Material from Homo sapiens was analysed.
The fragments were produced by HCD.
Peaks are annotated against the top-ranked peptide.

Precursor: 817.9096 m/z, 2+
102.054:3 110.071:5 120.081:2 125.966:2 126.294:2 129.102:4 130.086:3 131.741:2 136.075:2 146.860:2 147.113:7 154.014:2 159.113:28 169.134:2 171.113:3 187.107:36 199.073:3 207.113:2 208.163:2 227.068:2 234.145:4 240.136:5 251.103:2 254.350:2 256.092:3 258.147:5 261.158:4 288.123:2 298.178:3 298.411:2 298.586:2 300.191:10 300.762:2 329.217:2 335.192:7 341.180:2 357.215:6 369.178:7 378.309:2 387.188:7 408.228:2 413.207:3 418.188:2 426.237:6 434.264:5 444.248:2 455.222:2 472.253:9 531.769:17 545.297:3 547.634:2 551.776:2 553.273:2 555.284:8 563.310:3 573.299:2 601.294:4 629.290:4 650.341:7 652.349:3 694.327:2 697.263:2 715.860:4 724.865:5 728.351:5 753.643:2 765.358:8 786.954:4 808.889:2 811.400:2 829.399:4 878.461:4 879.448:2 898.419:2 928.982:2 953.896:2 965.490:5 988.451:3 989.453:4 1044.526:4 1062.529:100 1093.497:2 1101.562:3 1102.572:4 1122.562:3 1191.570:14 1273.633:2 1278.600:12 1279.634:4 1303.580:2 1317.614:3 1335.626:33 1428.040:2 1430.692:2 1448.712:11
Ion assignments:
m/z 102.054: immonium E
m/z 129.102: y1-H2O
m/z 130.086: y1-NH3
m/z 147.113: y1
m/z 159.113: a2
m/z 171.113: LG internal
m/z 187.107: b2
m/z 234.145: y2
m/z 240.136: LGS-H2O internal
m/z 258.147: LGS internal
m/z 298.178: PSL internal
m/z 300.191: b3
m/z 329.217: a4
m/z 335.192: y3
m/z 357.215: b4
m/z 387.188: LGSE internal
m/z 426.237: b5-H2O
m/z 434.264: y4
m/z 444.248: b5
m/z 531.769: y10 2+
m/z 545.297: y5-H2O
m/z 555.284: b6-H2O
m/z 563.310: y5
m/z 573.299: b6
m/z 650.341: y6
m/z 715.860: y14-H2O 2+
m/z 724.865: y14 2+
m/z 765.358: y7
m/z 808.889: p-H2O 2+
m/z 878.461: y8
m/z 965.490: y9
m/z 1044.526: y10-H2O
m/z 1062.529: y10
m/z 1191.570: y11
m/z 1278.600: y12
m/z 1317.614: y13-H2O
m/z 1335.626: y13
m/z 1430.692: y14-H2O
m/z 1448.712: y14
Peptide call: SVLGSEPSLDSEVTSK 99%
Modifications: none | Molecular formula: C68H115N17O29 | Matched intensity: 72% | Bonds covered: 14 of 15 | Order not shown by the fragments: S1-V2